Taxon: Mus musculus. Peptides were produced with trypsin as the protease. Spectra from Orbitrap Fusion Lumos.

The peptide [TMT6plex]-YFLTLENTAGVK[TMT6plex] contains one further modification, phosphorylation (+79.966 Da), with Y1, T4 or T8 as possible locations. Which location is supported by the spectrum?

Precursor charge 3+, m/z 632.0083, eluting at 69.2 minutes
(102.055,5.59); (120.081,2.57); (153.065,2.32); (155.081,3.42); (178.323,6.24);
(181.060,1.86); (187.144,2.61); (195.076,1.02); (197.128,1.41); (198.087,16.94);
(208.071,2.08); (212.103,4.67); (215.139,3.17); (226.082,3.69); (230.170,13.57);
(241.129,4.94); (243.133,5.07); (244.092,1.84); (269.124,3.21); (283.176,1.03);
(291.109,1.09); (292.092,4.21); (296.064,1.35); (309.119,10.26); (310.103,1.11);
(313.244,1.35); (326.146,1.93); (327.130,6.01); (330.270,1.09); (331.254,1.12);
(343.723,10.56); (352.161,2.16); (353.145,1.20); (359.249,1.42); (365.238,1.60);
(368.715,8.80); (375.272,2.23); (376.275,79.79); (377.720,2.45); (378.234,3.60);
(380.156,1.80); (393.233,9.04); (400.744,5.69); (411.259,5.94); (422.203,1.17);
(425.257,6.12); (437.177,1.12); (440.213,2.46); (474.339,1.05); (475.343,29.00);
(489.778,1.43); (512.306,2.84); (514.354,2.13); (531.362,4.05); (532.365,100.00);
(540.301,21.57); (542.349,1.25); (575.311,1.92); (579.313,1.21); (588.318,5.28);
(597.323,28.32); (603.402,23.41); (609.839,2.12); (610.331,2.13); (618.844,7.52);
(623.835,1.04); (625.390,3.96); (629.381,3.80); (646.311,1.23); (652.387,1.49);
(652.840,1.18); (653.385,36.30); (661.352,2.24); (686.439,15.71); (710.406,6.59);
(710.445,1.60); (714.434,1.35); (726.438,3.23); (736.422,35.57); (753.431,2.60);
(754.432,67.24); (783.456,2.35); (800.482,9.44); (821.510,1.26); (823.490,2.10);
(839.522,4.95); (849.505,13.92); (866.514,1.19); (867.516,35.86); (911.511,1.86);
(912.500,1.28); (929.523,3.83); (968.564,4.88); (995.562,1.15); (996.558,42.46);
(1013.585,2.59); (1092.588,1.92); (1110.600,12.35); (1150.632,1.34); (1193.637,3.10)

The modification must be on T8, not on T4, to fit b4 at 754.432, b5 at 867.516 and b6 at 996.558. Fits T8, not Y1: b3 at 653.385, b4 at 754.432 and b6 at 996.558. The answer is T8, corresponding to [TMT6plex]-YFLTLENT[Phospho]AGVK[TMT6plex].

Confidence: 0.99
Fragment matches: 376.275 -> y1, 475.343 -> y2, 532.365 -> y3, 603.402 -> y4, 393.233 -> b1, 540.301 -> b2, 653.385 -> b3, 754.432 -> b4, 867.516 -> b5, 996.558 -> b6, 1110.600 -> b7, 359.249 -> y1-NH3, 514.354 -> y3-H2O, 686.439 -> y5-H3PO4, 343.723 -> y5-H3PO4++, 800.482 -> y6-H3PO4, 400.744 -> y6-H3PO4++, 929.523 -> y7-H3PO4, 736.422 -> b4-H2O, 849.505 -> b5-H2O, 1092.588 -> b7-H2O, 1193.637 -> b8-H3PO4, 365.238 -> a1, 512.306 -> a2, 625.390 -> a3, 726.438 -> a4, 839.522 -> a5, 968.564 -> a6, 187.144 -> LT-CO internal, 197.128 -> LT-H2O internal, 215.139 -> LT internal, 226.082 -> EN-H2O internal, 243.133 -> LE internal, 244.092 -> EN internal, 296.064 -> NT[Phospho] internal, 102.055 -> immonium E, 120.081 -> immonium F, 230.170 -> cleaved tag